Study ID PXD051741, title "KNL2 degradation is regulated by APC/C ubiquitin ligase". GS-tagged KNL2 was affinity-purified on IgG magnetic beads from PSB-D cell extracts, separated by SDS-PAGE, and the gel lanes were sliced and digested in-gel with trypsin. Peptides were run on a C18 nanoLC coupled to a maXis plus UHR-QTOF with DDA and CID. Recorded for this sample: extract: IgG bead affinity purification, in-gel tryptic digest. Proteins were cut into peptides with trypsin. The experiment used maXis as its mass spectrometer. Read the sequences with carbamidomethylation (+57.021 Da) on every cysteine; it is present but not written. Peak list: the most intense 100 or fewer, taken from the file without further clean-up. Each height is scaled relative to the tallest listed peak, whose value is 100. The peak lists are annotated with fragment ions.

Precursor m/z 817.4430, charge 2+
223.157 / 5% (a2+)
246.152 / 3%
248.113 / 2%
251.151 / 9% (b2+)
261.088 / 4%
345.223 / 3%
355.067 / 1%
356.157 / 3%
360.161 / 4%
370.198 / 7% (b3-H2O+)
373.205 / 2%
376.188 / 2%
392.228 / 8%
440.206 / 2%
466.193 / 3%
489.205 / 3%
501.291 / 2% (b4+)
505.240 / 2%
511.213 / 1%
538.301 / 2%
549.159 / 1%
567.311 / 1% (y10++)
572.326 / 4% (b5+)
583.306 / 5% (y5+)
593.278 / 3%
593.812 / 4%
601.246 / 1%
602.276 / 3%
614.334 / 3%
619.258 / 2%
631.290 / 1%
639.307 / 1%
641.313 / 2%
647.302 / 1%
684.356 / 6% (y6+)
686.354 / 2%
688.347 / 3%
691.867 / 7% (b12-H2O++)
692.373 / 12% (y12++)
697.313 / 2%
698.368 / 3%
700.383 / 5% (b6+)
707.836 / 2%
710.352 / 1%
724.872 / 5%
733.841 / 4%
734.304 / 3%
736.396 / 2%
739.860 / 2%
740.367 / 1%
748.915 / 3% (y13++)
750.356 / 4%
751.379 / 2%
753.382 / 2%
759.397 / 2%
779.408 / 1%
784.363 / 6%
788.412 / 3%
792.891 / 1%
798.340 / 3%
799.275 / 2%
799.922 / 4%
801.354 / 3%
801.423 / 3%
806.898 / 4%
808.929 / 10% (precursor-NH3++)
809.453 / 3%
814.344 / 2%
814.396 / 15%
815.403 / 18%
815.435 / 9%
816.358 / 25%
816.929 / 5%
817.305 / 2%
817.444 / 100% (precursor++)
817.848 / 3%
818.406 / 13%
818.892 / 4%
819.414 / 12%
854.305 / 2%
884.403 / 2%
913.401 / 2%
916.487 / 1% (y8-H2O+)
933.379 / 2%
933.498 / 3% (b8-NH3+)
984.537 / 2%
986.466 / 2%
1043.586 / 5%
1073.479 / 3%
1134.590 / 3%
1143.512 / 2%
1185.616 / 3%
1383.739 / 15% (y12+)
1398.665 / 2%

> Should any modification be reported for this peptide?
None to report.

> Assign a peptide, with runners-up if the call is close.
* HIHLAQHLTTFTSK: 0.99

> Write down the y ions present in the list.
y5, y6, y10, y12 and y13.

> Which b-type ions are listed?
b2, b4, b5 and b6.

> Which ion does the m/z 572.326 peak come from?
m/z 572.326 is labelled b5+, which refers to the first 5 residues (HIHLA), charge 1+.

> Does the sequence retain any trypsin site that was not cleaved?
The peptide contains none.